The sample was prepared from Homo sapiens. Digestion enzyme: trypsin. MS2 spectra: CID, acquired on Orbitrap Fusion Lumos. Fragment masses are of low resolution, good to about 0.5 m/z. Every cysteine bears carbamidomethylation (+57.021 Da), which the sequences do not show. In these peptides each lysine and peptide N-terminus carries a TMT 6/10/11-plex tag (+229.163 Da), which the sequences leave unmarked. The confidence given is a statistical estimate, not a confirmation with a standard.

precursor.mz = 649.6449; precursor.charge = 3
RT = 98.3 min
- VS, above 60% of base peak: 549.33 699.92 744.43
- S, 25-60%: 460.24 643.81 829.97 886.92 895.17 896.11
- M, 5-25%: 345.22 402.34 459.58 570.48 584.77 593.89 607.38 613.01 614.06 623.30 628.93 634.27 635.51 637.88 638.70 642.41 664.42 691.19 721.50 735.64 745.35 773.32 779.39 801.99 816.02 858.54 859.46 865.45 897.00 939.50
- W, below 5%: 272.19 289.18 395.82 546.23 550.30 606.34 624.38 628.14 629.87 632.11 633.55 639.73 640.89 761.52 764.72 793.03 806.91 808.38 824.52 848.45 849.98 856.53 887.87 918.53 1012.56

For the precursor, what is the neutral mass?
Computed: 1945.913 Da. Method: (m/z − 1.00728) × 3.

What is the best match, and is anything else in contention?
1. DDFNSGFRDDFLGGR, 99%

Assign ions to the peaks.
y3-NH3 = 272.19; y3 = 289.18; b1 = 345.22; y4 = 402.34; b2 = 460.24; y5 = 549.33; y5+i = 550.30; y10^2 = 570.48; b8^2 = 584.77; b3 = 607.38; y11^2 = 614.06; b9^2 = 642.41; precursor-H2O^3 = 643.81; y6 = 664.42; b10^2 = 699.92; b4 = 721.50; y13^2 = 744.43; b11^2 = 773.32; y7 = 779.39; y14^2 = 801.99; b5 = 808.38; b12^2 = 829.97; b13^2 = 858.54; b6 = 865.45; b14^2 = 886.92; y8-NH3 = 918.53; b7 = 1012.56

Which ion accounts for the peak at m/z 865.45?
m/z 865.45 corresponds to b6, i.e. the first 6 residues (DDFNSG), charge 1+.

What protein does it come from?
Eukaryotic translation initiation factor 4H (EIF4H, Q15056), residues 152 to 166.

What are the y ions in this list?
y3, y4, y5, y6, y7, y10, y11, y13 and y14.